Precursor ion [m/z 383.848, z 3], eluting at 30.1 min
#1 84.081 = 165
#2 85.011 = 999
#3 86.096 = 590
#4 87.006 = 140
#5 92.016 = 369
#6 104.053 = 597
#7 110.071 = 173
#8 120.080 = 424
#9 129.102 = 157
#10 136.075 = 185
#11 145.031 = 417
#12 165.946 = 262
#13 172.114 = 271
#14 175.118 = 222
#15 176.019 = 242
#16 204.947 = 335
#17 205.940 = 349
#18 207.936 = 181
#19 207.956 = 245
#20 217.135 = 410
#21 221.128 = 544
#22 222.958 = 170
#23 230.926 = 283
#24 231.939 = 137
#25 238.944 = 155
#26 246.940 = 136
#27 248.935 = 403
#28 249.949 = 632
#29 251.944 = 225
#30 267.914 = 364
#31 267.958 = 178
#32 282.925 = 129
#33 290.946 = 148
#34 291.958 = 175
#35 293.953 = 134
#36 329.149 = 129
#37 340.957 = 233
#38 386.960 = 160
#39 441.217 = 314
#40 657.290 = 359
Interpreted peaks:
m/z 86.096: imm L/I
m/z 104.053: imm M
m/z 110.071: imm H
m/z 120.080: imm F
m/z 175.118: y1
m/z 217.135: a2
m/z 329.149: y5²⁺
m/z 441.217: y3
m/z 657.290: y5
Sequence: MLTFTDHER
Conf.: good
Formula: C49H76N14O16S; Monoisotopic mass: 1148.5284 Da; Share of listed intensity explained: 27%; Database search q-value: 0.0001; Protein's organism: Nitrospira moscoviensis; Residues whose order the peaks leave open: M1-F4, T5-D6, H7-E8

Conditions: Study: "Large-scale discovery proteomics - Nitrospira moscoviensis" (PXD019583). The sample analysed here came from Nitrospira moscoviensis. The protease used was trypsin. The instrument was Q Exactive.